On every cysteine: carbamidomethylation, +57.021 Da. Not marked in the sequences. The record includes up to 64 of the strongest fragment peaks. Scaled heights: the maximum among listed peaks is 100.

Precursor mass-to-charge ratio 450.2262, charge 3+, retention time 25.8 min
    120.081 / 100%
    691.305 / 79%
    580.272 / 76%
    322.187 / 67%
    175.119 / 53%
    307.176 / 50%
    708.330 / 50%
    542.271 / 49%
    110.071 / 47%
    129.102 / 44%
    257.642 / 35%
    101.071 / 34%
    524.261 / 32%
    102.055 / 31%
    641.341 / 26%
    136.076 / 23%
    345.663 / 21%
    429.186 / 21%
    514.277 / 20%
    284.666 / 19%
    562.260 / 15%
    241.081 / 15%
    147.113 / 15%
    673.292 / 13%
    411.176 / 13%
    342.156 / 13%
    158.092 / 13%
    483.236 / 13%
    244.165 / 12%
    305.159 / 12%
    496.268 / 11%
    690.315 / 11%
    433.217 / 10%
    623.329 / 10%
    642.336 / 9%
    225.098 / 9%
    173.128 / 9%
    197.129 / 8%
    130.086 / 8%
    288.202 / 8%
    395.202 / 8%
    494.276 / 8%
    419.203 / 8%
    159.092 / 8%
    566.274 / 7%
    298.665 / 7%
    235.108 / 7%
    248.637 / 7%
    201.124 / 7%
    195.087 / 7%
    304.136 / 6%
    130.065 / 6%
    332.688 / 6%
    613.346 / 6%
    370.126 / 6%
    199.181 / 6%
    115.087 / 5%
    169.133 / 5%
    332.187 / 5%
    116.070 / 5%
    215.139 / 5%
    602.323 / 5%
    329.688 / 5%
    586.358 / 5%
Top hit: FGHSLVQEEFR
Estimated probability: 99%
Monoisotopic mass: 1347.6571 Da | Mass error: -0.3 ppm | Share of listed intensity explained: 68% | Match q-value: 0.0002 | Source protein: Peroxidase (PMEA_00003783, A0AAU9WDK4)
Marked peaks: immonium F 120.08; y5-NH3 691.31; y4 580.27; y2 322.19; y1 175.12; y5 708.33; b5 542.27; immonium H 110.07; immonium Q 101.07; b5-H2O 524.26; immonium E 102.06; b6 641.34; y5-H2O++ 345.66; b4 429.19; a5 514.28; y4-H2O 562.26; b4-H2O 411.18; b3 342.16; y1-NH3 158.09; y2-NH3 305.16; y5-H2O 690.32; y3-H2O 433.22; b6-H2O 623.33; int. HS 225.10; int. SL-CO 173.13; y6-H2O++ 395.20; int. SL 201.12; int. GH 195.09; a6 613.35

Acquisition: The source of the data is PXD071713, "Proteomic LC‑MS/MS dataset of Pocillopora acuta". The biological material was derived from Pocillopora acuta. The study asks which coral proteins change at the onset of metamorphosis, from swimming planula to the metamorphosis-committed settler (stage 4). Pools of larvae from distinct brooding Pocillopora acuta parent colonies were sampled at both stages to consider maternal carry-over effects. Digestion enzyme: trypsin. MS instrument: Q Exactive HF | fragmentation: HCD.